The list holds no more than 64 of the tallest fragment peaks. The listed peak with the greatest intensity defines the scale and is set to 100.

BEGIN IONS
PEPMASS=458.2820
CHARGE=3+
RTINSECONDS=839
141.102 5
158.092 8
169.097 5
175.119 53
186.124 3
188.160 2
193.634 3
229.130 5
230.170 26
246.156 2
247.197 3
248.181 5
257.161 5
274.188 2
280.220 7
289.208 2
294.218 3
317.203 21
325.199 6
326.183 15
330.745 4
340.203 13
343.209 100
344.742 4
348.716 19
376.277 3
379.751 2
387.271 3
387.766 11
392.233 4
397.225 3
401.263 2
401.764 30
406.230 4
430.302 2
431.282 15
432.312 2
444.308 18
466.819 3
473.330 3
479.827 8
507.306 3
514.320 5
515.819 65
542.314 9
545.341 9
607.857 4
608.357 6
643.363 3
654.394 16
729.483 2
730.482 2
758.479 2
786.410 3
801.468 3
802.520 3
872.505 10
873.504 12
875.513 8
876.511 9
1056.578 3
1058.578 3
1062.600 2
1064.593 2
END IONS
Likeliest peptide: [TMT6plex]-K[TMT6plex]TNIDPAR
Match probability: 99%
Theoretical neutral mass: 1371.8240 Da
Mass error: +0.1 ppm
Bonds covered: 6 of 7
Species: Rattus norvegicus
Peaks accounted for:
343.21  y3
515.82  b5^2
175.12  y1
401.76  b3^2
230.17  cleaved tag
326.18  y3-NH3
158.09  y1-NH3
325.20  y3-H2O
229.13  y2-NH3
141.10  PA-CO internal
169.10  PA internal
344.74  b2^2
294.22  b1^2
802.52  b3
786.41  y7
507.31  b5-NH3^2
246.16  y2

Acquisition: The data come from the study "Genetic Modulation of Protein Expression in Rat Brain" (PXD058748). Organism: Rattus norvegicus. Sample details: material: whole brain. Protease: trypsin. The spectra come from Orbitrap Fusion, and fragmentation was by HCD.